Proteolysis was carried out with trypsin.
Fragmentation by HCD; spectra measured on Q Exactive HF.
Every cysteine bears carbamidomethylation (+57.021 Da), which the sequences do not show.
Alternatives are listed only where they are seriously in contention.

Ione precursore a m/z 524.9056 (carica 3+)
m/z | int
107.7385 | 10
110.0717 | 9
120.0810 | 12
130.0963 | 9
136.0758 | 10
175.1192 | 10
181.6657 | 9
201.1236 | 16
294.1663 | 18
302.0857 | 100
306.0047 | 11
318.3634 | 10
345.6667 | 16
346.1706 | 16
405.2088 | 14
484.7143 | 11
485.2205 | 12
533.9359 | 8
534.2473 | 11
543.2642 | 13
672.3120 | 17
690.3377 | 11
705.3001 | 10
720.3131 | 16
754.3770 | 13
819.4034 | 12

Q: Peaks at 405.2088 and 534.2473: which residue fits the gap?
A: Taking the difference yields 129.0385, in agreement with glutamate (E), residue mass 129.0426.

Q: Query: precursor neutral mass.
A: It comes to 1571.695 Da, via (m/z − 1.00728) × 3.

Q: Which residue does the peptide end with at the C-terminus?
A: Arginine, R.

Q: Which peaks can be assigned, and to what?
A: y1 (175.1192); y3 (405.2088); y4 (534.2473); y6 (720.3131); b2 (294.1663); b6 (690.3377); b6^2 (345.6667); b8^2 (484.7143); b6-H2O (672.3120); Imm-H (110.0717); Imm-Y (136.0758); b8^2 13C (485.2205)

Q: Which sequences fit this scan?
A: HRPPSDYDAETER
Reliability: very strong
Other possibilities: none found